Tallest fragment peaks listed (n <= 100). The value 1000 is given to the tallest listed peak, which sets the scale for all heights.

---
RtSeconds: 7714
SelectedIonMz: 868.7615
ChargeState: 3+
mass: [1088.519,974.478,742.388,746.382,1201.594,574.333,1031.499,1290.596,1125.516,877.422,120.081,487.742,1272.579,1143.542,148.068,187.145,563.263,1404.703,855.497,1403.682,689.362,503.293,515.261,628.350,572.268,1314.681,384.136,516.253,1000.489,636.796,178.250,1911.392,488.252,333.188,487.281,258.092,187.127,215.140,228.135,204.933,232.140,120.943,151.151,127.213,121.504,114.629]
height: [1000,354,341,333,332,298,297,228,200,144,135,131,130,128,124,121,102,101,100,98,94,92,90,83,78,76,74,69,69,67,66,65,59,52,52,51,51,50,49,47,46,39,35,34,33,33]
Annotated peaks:
Imm-F: 120.081
a2+: 187.145
b2+: 215.140
int(LN): 228.135
y2+: 232.140
int(PC[Carbamidomethyl]): 258.092
y3+: 333.188
y10++: 487.742
y5+: 503.293
b4+: 515.261
y11++: 516.253
b10-H2O++: 563.263
b10++: 572.268
y6+: 574.333
b5+: 628.350
b11-H2O++: 636.796
y7+: 689.362
b6+: 742.388
y8+: 746.382
y9+: 877.422
y10+: 974.478
y11+: 1031.499
y12+: 1088.519
b10-H2O+: 1125.516
b10+: 1143.542
y13+: 1201.594
b11-H2O+: 1272.579
b11+: 1290.596
y14+: 1314.681
b12+: 1403.682
Leading candidate: TIYHLNPC[Carbamidomethyl]GSFIIGGPMGDAGLTGR (0.99)
PTMs: carbamidomethylation on C8 | Chemical formula: C114H178N32O34S2 | Calculated mass: 2603.2625 Da | Mass error: +0.1 ppm | Matched intensity: 84% | Cleavages seen: 17 of 24 | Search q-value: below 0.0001 | Precursor neutral mass: 2603.263 Da

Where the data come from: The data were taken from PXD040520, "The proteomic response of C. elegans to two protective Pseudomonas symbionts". The sample derives from Caenorhabditis elegans. The protease here was trypsin. The mass spectrometer used was Orbitrap Fusion Lumos, with HCD as the fragmentation method.